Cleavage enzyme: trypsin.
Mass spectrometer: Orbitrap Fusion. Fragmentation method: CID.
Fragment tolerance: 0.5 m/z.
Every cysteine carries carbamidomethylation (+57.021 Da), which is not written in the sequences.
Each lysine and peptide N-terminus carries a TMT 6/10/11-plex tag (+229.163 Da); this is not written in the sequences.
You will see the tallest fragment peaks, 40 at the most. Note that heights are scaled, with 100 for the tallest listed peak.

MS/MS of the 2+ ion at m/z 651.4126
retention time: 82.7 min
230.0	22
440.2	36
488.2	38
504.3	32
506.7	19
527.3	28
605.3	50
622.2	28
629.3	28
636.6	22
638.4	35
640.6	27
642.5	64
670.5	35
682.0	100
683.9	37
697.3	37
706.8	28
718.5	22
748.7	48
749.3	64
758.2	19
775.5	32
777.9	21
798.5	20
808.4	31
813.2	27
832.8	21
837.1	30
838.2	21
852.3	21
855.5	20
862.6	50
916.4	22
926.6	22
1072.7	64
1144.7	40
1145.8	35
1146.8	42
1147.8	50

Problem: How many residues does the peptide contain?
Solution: Number of residues: 9.

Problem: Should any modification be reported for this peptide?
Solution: Negative.

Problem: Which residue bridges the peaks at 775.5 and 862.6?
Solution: They sit 87.1 apart, and that matches serine (S) (residue mass 87.0).

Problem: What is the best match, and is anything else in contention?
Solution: PISGLTGAK
Certainty: almost certain, 99%
Runners-up: none close

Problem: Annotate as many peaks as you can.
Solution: 642.5 [precursor-18^2+], 862.6 [y7], 605.3 [y4], 488.2 [y8^2+], 697.3 [b5], 440.2 [b2], 775.5 [y6], 504.3 [y3], 527.3 [b3], 926.6 [b8], 718.5 [y5], 798.5 [b6], 855.5 [b7]

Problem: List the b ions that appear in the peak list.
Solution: b2, b3, b5, b6, b7 and b8.

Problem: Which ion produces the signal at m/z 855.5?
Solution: The ion b7 gives the peak at m/z 855.5; it corresponds to the first 7 residues (PISGLTG), charge 1+.

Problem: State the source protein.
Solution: Four and a half LIM domains protein 5 (FHL5, Q5TD97), residues 228 to 236.